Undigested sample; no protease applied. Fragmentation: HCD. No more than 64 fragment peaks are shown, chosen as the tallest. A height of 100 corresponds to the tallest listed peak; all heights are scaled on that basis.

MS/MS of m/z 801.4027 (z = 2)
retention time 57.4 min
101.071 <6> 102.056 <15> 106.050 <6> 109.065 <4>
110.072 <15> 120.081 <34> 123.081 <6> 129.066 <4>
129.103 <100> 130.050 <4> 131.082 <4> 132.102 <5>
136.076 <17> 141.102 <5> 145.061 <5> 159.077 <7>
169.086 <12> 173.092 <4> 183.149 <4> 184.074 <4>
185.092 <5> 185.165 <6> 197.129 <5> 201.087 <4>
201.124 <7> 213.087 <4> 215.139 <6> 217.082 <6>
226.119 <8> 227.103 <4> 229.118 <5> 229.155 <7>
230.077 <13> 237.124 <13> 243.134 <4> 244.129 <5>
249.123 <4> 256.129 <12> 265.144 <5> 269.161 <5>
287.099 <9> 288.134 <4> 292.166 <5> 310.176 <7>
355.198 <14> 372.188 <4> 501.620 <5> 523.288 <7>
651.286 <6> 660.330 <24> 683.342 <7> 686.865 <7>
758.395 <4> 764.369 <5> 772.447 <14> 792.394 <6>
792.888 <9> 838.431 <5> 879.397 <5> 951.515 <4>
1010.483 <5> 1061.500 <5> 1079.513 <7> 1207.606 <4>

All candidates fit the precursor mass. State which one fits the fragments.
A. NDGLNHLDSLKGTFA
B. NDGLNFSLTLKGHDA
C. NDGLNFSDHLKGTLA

Answer: A

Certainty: 99%
Identified fragments: 110.072 [H immonium]; 120.081 [F immonium]; 230.077 [b2]; 237.124 [y2]; 287.099 [b3]; 523.288 [y5]; 651.286 [b6]; 683.342 [b13^2]; 686.865 [y13^2]; 764.369 [b7]; 792.394 [p-H2O^2]; 792.888 [p-NH3^2]; 838.431 [y8]; 879.397 [b8]; 951.515 [y9]; 1061.500 [b10-H2O]; 1079.513 [b10]; 1207.606 [b11]